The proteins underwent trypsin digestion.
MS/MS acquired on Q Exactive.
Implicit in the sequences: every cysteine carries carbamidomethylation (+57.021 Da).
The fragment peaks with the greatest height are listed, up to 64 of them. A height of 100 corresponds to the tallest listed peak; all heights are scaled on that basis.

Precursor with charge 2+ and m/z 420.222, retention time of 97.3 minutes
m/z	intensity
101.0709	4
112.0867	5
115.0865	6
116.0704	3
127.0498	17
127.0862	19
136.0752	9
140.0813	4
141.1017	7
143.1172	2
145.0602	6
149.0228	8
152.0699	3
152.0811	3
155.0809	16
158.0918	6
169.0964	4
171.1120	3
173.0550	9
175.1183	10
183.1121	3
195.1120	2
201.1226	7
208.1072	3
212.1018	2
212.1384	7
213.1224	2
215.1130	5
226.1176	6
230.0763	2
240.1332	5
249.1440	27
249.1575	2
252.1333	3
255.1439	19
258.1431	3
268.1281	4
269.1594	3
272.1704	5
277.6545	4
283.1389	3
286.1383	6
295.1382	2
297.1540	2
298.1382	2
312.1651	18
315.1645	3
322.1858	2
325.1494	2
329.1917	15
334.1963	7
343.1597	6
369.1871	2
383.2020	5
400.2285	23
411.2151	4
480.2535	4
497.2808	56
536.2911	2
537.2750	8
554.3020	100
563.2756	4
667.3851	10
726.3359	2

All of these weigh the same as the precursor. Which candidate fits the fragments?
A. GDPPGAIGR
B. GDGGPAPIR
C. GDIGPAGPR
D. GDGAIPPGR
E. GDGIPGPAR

GDIGPAGPR, listed as C.

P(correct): 0.99
Fragment annotation:
175.1183 → y(1) +R
272.1704 → y(2) +P
329.1917 → y(3) +G
400.2285 → y(4) +A
497.2808 → y(5) +P
249.1440 → y(5)(2+)
554.3020 → y(6) +G
277.6545 → y(6)(2+)
667.3851 → y(7) +I
334.1963 → y(7)(2+)
173.0550 → b(2) +GD
286.1383 → b(3) +I
343.1597 → b(4) +G
158.0918 → y(1)-17
255.1439 → y(2)-17
312.1651 → y(3)-17
383.2020 → y(4)-17
480.2535 → y(5)-17
537.2750 → y(6)-17
268.1281 → b(3)-18
325.1494 → b(4)-18
145.0602 → a(2)
258.1431 → a(3)
315.1645 → a(4)
411.2151 → parent-18(2+)
127.0862 → internal-GP-28
141.1017 → internal-PA-28
143.1172 → internal-IG-28
155.0809 → internal-GP
169.0964 → internal-PA
171.1120 → internal-IG
226.1176 → internal-GPA
283.1389 → internal-GPAG
112.0867 → R-17 immonium